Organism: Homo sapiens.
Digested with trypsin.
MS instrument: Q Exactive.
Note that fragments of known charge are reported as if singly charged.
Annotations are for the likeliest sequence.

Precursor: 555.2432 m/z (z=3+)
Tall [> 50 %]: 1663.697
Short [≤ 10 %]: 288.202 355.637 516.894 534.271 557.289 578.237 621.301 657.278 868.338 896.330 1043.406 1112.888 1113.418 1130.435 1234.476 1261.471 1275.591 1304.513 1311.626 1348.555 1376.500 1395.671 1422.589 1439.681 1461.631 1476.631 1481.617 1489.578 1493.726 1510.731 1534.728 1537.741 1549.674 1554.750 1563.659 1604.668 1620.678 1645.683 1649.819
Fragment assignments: 288.202 y2 +LR | 534.271 y4 +MD | 621.301 y5 +S | 1348.555 y11 | 1461.631 y12 +L | 516.894 y13³⁺ +S | 557.289 b5 | 896.330 b8 +D(+37.96)GE | 1043.406 b9 +F | 1130.435 b10 +S | 1261.471 b11 +M | 1376.500 b12 +D | 1489.578 b13 +L | 1113.418 b10-NH3 | 868.338 a8 | 1663.697 precursor
First choice: DSLLQDGEFSMDLR with a potassium ion in place of a proton (+37.956 Da); the site is not settled, probability 90%
Taxon: Homo sapiens